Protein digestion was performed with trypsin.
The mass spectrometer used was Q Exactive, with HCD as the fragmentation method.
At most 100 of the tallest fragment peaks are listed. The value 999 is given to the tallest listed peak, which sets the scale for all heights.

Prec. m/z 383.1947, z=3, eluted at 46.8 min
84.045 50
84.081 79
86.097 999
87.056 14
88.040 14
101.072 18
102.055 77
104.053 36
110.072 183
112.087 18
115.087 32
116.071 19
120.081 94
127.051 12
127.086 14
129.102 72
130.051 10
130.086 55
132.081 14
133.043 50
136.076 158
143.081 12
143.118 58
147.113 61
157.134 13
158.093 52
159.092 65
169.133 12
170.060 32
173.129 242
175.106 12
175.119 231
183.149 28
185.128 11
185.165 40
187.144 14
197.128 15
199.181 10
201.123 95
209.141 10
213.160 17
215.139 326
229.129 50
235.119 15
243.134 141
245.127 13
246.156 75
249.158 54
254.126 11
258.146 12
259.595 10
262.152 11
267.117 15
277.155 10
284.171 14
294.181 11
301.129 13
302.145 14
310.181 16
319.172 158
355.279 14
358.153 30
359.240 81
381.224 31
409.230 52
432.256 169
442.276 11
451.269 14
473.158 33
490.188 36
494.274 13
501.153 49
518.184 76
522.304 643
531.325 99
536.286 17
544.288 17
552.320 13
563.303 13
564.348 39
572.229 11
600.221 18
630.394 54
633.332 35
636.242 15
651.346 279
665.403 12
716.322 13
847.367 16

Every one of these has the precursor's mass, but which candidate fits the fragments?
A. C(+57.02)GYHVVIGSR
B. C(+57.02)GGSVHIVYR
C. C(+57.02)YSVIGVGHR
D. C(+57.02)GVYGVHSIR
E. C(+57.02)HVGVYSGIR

Final answer: A, C(+57.02)GYHVVIGSR.

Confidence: confident
Peaks accounted for:
- y1+, 175.119
- y2+, 262.152
- y3+, 319.172
- y4+, 432.256
- y5+, 531.325
- y6+, 630.394
- y9++, 494.274
- b4+, 518.184
- b4++, 259.595
- b6+, 716.322
- y1-NH3+, 158.093
- y2-NH3+, 245.127
- y3-NH3+, 302.145
- a1+, 133.043
- a4+, 490.188
- int. IGS, 258.146
- int. GYH, 358.153
- L/I immonium, 86.097
- H immonium, 110.072
- R-NH3 immonium, 112.087
- Y immonium, 136.076